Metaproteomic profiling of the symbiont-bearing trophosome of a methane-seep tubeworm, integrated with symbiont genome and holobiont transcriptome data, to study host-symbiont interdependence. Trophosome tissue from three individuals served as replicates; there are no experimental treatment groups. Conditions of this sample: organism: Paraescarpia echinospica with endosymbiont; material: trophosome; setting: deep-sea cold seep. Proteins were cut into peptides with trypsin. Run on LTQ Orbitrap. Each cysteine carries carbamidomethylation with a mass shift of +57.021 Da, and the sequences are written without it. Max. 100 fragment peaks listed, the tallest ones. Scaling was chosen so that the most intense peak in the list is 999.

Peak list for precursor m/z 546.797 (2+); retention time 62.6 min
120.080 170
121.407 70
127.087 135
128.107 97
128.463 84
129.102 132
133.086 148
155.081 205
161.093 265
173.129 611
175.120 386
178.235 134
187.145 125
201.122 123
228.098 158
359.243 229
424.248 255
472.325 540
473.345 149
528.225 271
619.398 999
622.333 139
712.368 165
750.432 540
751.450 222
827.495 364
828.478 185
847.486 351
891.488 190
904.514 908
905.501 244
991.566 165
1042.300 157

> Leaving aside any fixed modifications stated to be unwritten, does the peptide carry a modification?
No.

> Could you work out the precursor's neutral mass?
From (m/z − 1.00728) × 2 we get 1091.579 Da.

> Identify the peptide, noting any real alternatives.
1. TSGPMFLALR: 0.99

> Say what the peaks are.
Imm-F (120.080), GP-CO internal (127.087), GP internal (155.081), a2 (161.093), y1 (175.120), b3-H2O (228.098), y3 (359.243), y7^2 (424.248), y4 (472.325), y5 (619.398), y6 (750.432), y7 (847.486), y8 (904.514)

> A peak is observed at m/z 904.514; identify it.
The annotation at m/z 904.514 is y8, which stands for the last 8 residues (GPMFLALR), charge 1+.

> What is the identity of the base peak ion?
The ion y5 accounts for m/z 619.398: the last 5 residues (FLALR), charge 1+.

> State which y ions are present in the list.
y1, y3, y4, y5, y6, y7 and y8.